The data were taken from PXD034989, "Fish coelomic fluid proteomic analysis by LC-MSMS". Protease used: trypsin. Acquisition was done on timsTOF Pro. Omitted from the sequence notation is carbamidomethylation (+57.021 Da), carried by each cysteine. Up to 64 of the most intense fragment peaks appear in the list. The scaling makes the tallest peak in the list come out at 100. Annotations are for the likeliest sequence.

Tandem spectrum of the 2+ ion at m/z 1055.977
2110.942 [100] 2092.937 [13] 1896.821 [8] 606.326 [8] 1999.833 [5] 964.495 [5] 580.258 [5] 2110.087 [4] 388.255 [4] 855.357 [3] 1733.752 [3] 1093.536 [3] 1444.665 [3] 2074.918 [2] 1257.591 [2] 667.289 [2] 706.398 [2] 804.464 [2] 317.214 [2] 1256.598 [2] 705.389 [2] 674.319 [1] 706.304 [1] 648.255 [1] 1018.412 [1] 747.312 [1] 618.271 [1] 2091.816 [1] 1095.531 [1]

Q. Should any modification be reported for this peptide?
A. No.

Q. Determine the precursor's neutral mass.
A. Computed: 2109.939 Da. Method: (m/z − 1.00728) × 2.

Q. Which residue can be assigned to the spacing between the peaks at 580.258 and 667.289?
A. Delta = 87.031; match: serine (S) (residue mass 87.032).

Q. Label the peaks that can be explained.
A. 317.214: y3; 388.255: y4; 580.258: b5; 606.326: y6; 667.289: b6; 705.389: y7; 706.304: b7-H2O; 804.464: y8; 855.357: b8; 964.495: y9; 1018.412: b9; 1093.536: y10; 1256.598: y11; 1257.591: y11 M+1; 1444.665: y13; 1733.752: y16; 1896.821: y17; 2110.942: parent

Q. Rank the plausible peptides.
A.
1) LTYSDSGMYECVVSMAGLK | confident, 99%